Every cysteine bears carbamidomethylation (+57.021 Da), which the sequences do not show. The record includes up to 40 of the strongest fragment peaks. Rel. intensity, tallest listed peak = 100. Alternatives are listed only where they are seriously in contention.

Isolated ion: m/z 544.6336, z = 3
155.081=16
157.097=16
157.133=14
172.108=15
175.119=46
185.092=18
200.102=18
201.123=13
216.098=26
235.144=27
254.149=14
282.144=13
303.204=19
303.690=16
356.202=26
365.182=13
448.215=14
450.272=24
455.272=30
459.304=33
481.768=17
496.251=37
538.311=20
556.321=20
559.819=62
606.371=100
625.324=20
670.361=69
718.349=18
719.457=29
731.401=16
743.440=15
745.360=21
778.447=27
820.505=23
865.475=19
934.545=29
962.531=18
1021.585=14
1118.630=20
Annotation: {"175.119": "y1 +R", "459.304": "y4 +GVK", "606.371": "y5 +F", "303.690": "y5^2+", "719.457": "y6 +I", "820.505": "y7 +T", "934.545": "y8 +N", "1021.585": "y9 +S", "1118.630": "y10 +P", "559.819": "y10^2+", "200.102": "b2 +QA", "282.144": "b3-17", "496.251": "b5-18", "172.108": "a2", "157.097": "int(GV)", "185.092": "int(PS)", "201.123": "int(VT)", "216.098": "int(TN)"}
Potential peptides:
  QAVTNPSNTIFGVKR (confidence 98%)
Modified residues: none | Chemical formula: C71H118N22O22 | Calculated mass: 1630.8791 Da | Precursor mass error: -0.1 ppm | Matched intensity: 53% | Bonds covered: 9 of 14 | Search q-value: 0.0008

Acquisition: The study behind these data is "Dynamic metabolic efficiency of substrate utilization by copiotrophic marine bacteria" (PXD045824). Organisms in this study: Alteromonas macleodii and Ruegeria pomeroyi DSS-3. Experimental condition: strain: DSS-3; material: cells; medium: acetate. The proteins had been digested by trypsin. The mass spectrometer used for acquisition was Orbitrap Fusion.